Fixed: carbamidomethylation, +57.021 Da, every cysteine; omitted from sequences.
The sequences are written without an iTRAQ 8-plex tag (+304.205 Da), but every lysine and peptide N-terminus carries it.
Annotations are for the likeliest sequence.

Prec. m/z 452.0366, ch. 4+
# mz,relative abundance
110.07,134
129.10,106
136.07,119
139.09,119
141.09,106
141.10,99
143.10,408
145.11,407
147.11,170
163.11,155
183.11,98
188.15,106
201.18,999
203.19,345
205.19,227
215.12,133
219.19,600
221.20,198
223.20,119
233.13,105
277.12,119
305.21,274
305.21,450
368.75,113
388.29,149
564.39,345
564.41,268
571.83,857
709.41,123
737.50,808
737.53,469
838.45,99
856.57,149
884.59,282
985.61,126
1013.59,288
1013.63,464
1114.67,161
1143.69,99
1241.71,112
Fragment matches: cleaved tag (305.21) | y2 (564.41) | b4²⁺ (571.83) | b1 (737.50) | a2 (856.57) | b2 (884.59) | a3 (985.61) | b3 (1013.63) | b5 (1241.71)
Top hit: KFEEVLK (95%)
Mods: only the fixed ones
Bonds covered: 5 of 6
Neutral mass: 1804.117 Da
Residues whose order the peaks leave open: L6-K7

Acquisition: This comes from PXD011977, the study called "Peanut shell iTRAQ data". Biological source: Arachis hypogaea. Recorded for this sample: run type: fraction series; material: shell; extract: high-pH reversed-phase peptide fraction; itraq channels: mixed treatment conditions. Protein cleavage by trypsin. What were the spectra measured on? TripleTOF 5600.